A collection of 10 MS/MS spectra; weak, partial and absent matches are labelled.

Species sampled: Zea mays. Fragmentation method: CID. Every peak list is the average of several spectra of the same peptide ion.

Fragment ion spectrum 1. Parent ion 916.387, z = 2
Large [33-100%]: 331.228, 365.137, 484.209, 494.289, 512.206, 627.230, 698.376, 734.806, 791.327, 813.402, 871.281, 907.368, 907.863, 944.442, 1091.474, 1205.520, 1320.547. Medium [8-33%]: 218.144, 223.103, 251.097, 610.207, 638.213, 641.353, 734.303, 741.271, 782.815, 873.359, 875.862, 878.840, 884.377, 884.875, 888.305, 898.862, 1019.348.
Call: SYNFDNM[Oxidation]MDGFYIAK
P(correct): 98%
Peak annotations:
218.144  y2
223.103  a2
251.097  b2
331.228  y3
365.137  b3
484.209  a4
494.289  y4
512.206  b4
610.207  b5-NH3
627.230  b5
641.353  y5
698.376  y6
734.303  y12++
734.806  y12++ iso1
741.271  b6
782.815  y13-NH3++
791.327  y13++
813.402  y7
871.281  b7-NH3
884.377  p-CH4SO++
884.875  p-CH4SO++ iso1
888.305  b7
907.368  p-H2O++
907.863  p-NH3++
944.442  y8
1019.348  b8
1091.474  y9
1205.520  y10
1320.547  y11

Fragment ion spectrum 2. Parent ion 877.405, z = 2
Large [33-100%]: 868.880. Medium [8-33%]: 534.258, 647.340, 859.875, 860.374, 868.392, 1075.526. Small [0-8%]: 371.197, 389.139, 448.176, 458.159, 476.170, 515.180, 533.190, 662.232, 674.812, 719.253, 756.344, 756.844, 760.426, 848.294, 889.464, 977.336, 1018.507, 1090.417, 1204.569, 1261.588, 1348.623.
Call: QNYSGEGEELIYHSK
P(correct): 99%
Peak annotations:
371.197  y3
389.139  b3-NH3
476.170  b4-NH3
533.190  b5-NH3
534.258  y4
647.340  y5
662.232  b6-NH3
674.812  y12++
719.253  b7-NH3
756.344  y13++
756.844  y13++ iso1
760.426  y6
848.294  b8-NH3
868.392  p-H2O++
868.880  p-NH3++
889.464  y7
977.336  b9-NH3
1018.507  y8
1075.526  y9
1090.417  b10-NH3
1204.569  y10
1261.588  y11
1348.623  y12

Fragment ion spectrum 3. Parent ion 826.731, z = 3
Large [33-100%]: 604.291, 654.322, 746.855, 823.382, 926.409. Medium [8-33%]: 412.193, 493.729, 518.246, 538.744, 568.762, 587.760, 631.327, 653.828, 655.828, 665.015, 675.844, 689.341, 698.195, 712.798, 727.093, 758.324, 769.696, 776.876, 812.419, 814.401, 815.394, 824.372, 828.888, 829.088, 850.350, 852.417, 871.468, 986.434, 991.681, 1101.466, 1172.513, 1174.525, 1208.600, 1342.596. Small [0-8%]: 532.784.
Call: TASSHHHPAPIAVADYPSTEAYR
P(correct): 90%
Peak annotations:
412.193  y7++
493.729  y8++
568.762  b11++
604.291  b12++
653.828  b13++
689.341  b14++
746.855  b15++
758.324  b7
776.876  y14++
823.382  y7
824.372  y7 iso1
852.417  y16-NH3++
926.409  b9
986.434  y8
1101.466  y9
1172.513  y10
1342.596  y12

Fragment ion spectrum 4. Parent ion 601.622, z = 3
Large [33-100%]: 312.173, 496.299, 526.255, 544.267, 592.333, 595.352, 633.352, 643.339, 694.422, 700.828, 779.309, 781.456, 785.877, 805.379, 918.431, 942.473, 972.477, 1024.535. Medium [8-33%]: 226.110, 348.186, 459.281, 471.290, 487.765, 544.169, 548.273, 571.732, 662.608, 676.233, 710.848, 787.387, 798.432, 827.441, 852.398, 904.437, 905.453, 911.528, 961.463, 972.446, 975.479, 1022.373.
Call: TMGLC[Carbamidomethyl]N[Deamidated]TDQSVVALHR
P(correct): 98%
Peak annotations:
312.173  y2
496.299  y4
595.352  y5
694.422  y6
700.828  y12++
779.309  b7
781.456  y7
785.877  y14++
1022.373  b9
1024.535  y9

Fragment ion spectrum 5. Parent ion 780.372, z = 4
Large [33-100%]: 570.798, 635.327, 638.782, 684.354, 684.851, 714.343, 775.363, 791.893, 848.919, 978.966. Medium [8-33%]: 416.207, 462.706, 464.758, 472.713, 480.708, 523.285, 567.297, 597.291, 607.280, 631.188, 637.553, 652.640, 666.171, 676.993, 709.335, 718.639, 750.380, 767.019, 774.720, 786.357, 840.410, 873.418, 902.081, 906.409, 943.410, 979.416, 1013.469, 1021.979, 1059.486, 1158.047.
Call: SSQISETASSVSEENSQVEPDAPRPPRPH
P(correct): 60%
Peak annotations:
416.207  b4
684.354  y12++
684.851  y12++ iso1
714.343  y19+++
786.357  b8-H2O
791.893  y14++
840.410  y15-NH3++
848.919  y15++
1059.486  b11-H2O
1158.047  y21++

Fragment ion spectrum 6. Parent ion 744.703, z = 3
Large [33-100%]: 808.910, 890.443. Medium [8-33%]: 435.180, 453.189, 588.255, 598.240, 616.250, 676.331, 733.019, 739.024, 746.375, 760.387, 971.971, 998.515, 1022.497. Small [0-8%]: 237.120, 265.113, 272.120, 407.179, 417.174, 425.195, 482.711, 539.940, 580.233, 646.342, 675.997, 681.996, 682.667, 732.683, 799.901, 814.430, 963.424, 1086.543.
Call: TSTYYPPISHSPSPALTEQR
P(correct): 90%
Peak annotations:
237.120  int(TY-CO)
265.113  int(TY)
272.120  b3-H2O
425.195  a4
435.180  b4-H2O
453.189  b4
588.255  a5
598.240  b5-H2O
616.250  b5
646.342  y5
681.996  y18+++
739.024  p-NH3+++
760.387  y14++
799.901  y15-H2O++
808.910  y15++
814.430  y7
890.443  y16++
971.971  y17++
998.515  y9
1022.497  y18++

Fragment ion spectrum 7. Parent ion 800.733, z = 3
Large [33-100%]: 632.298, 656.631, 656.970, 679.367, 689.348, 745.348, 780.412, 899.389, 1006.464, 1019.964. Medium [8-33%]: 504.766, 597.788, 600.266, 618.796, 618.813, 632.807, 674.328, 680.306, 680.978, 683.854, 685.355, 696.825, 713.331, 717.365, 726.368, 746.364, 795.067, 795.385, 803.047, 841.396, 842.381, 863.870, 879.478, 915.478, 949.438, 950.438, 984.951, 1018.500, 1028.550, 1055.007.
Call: SHEVLITVEEGSIGGFGSHVAQF
P(correct): 90%
Peak annotations:
504.766  b9++
597.788  b11++
632.298  y13++
632.807  y13++ iso1
679.367  b6
696.825  y14++
717.365  b14-H2O++
726.368  b14++
745.348  y7
746.364  y7 iso1
780.412  b7
795.067  p-NH3+++
879.478  b8
949.438  y9
950.438  y9 iso1
1006.464  y10
1018.500  b20++

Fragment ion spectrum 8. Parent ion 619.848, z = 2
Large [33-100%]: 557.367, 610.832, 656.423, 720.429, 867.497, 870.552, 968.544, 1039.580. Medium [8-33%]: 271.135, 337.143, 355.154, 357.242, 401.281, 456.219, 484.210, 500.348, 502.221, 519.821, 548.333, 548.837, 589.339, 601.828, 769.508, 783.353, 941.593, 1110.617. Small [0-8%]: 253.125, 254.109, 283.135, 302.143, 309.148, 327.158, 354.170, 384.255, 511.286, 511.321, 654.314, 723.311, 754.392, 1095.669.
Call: QAATFYGVLLR
P(correct): 99%
Peak annotations:
253.125  b3-H2O
254.109  b3-NH3
271.135  b3
354.170  b4-H2O
355.154  b4-NH3
384.255  y3-NH3
401.281  y3
500.348  y4
502.221  b5-NH3
511.286  y9-H2O++
557.367  y5
610.832  p-H2O++
720.429  y6
867.497  y7
968.544  y8
1039.580  y9
1110.617  y10

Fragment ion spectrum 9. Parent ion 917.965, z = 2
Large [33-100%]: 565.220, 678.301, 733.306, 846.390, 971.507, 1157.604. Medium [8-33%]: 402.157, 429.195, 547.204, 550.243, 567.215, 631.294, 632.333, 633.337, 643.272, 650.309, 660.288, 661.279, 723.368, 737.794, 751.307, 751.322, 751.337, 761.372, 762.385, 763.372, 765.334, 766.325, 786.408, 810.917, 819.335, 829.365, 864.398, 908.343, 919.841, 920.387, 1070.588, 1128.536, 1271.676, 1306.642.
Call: SQADYISVPIEGPYKPA
P(correct): 90%
Peak annotations:
402.157  b4
547.204  b5-H2O
565.220  b5
632.333  y6
650.309  a6
660.288  b6-H2O
661.279  b6-NH3
678.301  b6
761.372  y7
762.385  y7 iso1
765.334  b7
766.325  b7 iso1
846.390  b8-H2O
864.398  b8
971.507  y9
1157.604  y11

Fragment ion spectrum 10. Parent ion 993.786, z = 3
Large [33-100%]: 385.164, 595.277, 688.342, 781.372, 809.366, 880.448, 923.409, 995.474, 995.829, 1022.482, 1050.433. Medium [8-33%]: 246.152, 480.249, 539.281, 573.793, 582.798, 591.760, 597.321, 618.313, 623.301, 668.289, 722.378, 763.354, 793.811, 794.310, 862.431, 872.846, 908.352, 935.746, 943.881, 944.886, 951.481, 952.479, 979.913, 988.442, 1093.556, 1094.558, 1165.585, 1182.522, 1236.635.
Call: SAPEPWLVAAAAASASDDSC[Carbamidomethyl]VNDVDSFAR
P(correct): 99%
Peak annotations:
246.152  y2
385.164  b4
480.249  y4
591.760  y10++
595.277  y5
623.301  int(PEPWL)
668.289  b6
722.378  int(PEPWLV)
763.354  b7-H2O
781.372  b7
793.811  y14++
794.310  y14++ iso1
809.366  y7
862.431  b8-H2O
872.846  y16++
880.448  b8
908.352  y17++
923.409  y8
943.881  y18++
951.481  b9
952.479  b9 iso1
1022.482  y9
1050.433  y21++
1093.556  b11
1094.558  b11 iso1
1182.522  y10